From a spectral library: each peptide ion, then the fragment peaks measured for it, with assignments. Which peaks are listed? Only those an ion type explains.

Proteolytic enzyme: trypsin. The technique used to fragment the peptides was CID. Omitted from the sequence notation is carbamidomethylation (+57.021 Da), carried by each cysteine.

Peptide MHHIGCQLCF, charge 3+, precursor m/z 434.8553
84.04 5 imm(Q-17)
86.10 83 imm(L/I)
101.07 12 imm(Q)
120.08 66 imm(F)
133.04 90 imm(C(cam))
166.09 100 y1
326.11 5 y2
406.16 9 b3
424.17 9 b7-17(2+)
432.68 56 b7(2+)
480.71 8 b8-17(2+)
489.22 39 b8(2+)
519.25 7 b4
560.72 6 b9-17(2+)
977.44 10 b8
Estimated confidence: high